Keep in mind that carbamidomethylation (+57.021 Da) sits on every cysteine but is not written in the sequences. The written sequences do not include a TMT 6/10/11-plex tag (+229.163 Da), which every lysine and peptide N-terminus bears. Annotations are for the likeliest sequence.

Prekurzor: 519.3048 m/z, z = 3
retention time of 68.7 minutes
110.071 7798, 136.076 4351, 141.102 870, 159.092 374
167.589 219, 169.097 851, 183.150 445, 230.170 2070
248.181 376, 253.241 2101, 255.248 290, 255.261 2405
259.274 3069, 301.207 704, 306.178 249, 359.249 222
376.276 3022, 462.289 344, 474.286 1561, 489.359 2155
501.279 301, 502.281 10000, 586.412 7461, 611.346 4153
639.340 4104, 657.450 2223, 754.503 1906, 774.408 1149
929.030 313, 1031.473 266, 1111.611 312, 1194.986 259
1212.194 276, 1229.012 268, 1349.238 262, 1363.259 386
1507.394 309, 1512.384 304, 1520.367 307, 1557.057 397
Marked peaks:
376.276	y1
489.359	y2
586.412	y3
657.450	y4
754.503	y5
301.207	b1
502.281	b4
639.340	b5
359.249	y1-NH3
474.286	a4
611.346	a5
141.102	internal PA-CO
169.097	internal PA
110.071	immonium H
136.076	immonium Y
230.170	intact tag
Likeliest peptide: ASGGHYPAPLK
Certainty: high
Modifications: only the fixed ones | Share of listed intensity explained: 78% | Bonds covered: 8 of 10 | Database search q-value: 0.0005 | Species: Mytilus galloprovincialis | Precursor neutral mass: 1554.893 Da | Residues the ladder does not order: S2-G4

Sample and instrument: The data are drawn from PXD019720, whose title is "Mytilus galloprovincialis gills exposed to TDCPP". Taxon: Mytilus galloprovincialis. Recorded for this sample: run type: fraction series; material: gills; mixed conditions: control, solvent control (acetone) and TDCPP 10 µg/L at 7 and 28 days; extract: high pH reversed-phase peptide fraction; fraction: fraction 8. For digestion, trypsin was used. The mass spectrometer was LTQ Orbitrap Elite.